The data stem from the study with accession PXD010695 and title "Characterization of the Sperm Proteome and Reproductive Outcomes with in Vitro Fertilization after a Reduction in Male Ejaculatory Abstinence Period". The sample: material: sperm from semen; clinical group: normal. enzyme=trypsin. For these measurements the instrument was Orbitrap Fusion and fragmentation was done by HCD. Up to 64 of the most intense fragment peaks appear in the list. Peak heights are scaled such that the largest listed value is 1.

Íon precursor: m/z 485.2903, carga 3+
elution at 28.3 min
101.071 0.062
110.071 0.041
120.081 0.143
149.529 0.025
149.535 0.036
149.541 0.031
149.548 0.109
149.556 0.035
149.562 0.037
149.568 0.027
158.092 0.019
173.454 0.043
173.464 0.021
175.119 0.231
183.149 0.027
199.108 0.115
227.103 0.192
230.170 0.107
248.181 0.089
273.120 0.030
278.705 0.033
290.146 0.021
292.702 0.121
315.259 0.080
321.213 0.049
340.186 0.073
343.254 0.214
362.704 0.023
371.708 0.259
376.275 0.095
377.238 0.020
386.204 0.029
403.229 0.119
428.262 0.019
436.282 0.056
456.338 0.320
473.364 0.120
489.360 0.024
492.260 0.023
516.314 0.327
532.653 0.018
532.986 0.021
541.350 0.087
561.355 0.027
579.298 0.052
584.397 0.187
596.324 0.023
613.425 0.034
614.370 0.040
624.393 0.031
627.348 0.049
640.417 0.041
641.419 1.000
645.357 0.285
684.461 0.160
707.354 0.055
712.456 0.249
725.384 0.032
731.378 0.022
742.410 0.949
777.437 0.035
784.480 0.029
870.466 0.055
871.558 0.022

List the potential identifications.
[+229.1629]-ILQGAPEILDR (prob. 99%)

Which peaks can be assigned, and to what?
101.071 is Q immonium; 158.092 is y1-NH3; 175.119 is y1; 199.108 is PE-CO internal; 227.103 is PE internal; 230.170 is whole tag; 273.120 is y2-NH3; 290.146 is y2; 315.259 is a1; 340.186 is PEI internal; 343.254 is b1; 362.704 is y6-H2O++; 371.708 is y6++; 386.204 is y3-NH3; 403.229 is y3; 456.338 is b2; 516.314 is y4; 584.397 is b3; 613.425 is a4; 624.393 is b4-NH3; 627.348 is y5-H2O; 641.419 is b4; 645.357 is y5; 684.461 is a5; 712.456 is b5; 725.384 is y6-NH3; 742.410 is y6; 870.466 is y8

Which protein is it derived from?
Exopolyphosphatase PRUNE1 (PRUNE1, Q86TP1), residues 156 to 166.

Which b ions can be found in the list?
b1, b2, b3, b4 and b5.